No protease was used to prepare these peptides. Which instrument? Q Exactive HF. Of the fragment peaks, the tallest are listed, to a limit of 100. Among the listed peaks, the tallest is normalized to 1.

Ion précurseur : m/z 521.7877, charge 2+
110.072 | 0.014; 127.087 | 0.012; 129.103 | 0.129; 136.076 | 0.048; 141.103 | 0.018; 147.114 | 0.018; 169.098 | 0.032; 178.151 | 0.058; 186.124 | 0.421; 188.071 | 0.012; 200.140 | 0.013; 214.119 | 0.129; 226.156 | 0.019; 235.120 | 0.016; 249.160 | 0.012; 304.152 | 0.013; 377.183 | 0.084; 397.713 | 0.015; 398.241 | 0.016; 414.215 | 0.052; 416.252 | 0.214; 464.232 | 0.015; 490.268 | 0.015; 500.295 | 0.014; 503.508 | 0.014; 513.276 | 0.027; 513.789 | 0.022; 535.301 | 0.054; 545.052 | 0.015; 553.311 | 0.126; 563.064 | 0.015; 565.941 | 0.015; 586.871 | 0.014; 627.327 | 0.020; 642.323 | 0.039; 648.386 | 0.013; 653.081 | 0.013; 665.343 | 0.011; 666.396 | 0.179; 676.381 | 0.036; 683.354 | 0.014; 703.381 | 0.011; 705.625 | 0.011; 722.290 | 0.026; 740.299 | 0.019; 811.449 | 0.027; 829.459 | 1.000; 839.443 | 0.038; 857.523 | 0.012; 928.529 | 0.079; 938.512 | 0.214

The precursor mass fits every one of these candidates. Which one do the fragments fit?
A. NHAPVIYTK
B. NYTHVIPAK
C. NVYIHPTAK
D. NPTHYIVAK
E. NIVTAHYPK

The peptide is NVYIHPTAK (C).

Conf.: 0.99
Peaks accounted for: 829.459 y7+, 186.124 a2+, 416.252 y4+, 666.396 y6+, 214.119 b2+, 129.103 y1-H2O+, 553.311 y5+, 377.183 b3+, 928.529 y8+, 535.301 y5-H2O+, 414.215 int YIH, 136.076 Y immonium, 811.449 y7-H2O+, 513.276 prec-NH3++, 627.327 b5+, 147.114 y1+, 398.241 y4-H2O+, 235.120 int HP, 490.268 b4+, 110.072 H immonium, 648.386 y6-H2O+, 200.140 y2-H2O+